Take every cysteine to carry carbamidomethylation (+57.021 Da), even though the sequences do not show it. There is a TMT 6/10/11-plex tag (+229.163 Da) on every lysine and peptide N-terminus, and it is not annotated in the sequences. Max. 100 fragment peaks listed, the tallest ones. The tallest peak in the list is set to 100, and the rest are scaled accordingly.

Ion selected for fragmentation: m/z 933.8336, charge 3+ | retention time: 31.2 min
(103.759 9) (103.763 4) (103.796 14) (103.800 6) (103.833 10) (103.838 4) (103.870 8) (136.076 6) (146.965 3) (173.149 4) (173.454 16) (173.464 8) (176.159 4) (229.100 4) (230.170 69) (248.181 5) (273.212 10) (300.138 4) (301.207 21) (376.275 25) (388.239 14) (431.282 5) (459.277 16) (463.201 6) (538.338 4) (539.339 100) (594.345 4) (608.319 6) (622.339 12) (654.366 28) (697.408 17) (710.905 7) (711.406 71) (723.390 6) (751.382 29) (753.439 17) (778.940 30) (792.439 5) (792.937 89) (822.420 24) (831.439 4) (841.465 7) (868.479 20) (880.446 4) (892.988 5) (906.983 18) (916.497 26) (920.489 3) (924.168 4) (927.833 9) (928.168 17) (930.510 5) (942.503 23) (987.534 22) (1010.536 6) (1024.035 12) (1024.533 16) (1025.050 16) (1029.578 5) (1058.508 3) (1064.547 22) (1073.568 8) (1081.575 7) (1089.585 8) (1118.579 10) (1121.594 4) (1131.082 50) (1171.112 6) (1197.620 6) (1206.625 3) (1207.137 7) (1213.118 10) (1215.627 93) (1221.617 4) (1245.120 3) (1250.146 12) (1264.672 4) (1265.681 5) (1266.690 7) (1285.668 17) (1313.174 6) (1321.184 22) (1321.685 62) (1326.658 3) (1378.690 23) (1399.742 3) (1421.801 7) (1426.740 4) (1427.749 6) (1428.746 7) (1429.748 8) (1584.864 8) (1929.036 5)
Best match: ASAYEALEKYPMAYVDYK
Confidence in the match: very high
Not ruled out: none
PTMs: only the fixed ones
Chemical formula: C122[13C]12H202N23[15N]3O36S
Calculated mass: 2798.4809 Da
Protein: Mitochondrial import receptor subunit TOM34 (TOMM34, Q15785)
Species: Homo sapiens
Observed mass: 2798.479 Da
Labelled peaks: 539.339 = y2; 1215.627 = y8; 792.937 = b10^2; 711.406 = b9^2; 230.170 = intact tag; 1131.082 = b16^2; 751.382 = b5; 654.366 = y3; 916.497 = y5; 376.275 = y1; 822.420 = b6; 942.503 = b13^2; 1378.690 = y9; 1064.547 = b8; 987.534 = y6; 301.207 = b1; 868.479 = y10^2; 906.983 = b12^2; 753.439 = y4; 928.168 = p-H2O^3 iso1; 1024.533 = b14^2 iso1; 459.277 = b3; 1025.050 = y13^2; 388.239 = b2; 622.339 = b4; 1250.146 = y17^2; 1024.035 = b14^2; 273.212 = a1; 1118.579 = y7; 927.833 = p-H2O^3; 1584.864 = b10; 1089.585 = y14^2; 1073.568 = b15^2; 841.465 = b11^2; 1421.801 = b9; 1207.137 = y16^2 iso1; 463.201 = int(YPMA); 1197.620 = y8-H2O; 1171.112 = y15^2; 723.390 = a5; 608.319 = y8^2; 136.076 = immonium Y; 431.282 = a3; 594.345 = a4; 229.100 = int(PM); 300.138 = int(PMA); 1206.625 = y16^2

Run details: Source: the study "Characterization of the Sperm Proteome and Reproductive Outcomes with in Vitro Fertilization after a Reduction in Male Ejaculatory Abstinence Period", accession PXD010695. Species sampled: Homo sapiens. Sample conditions: material: sperm from semen; clinical group: normal. Proteolytic enzyme: trypsin. These are HCD spectra acquired on Orbitrap Fusion.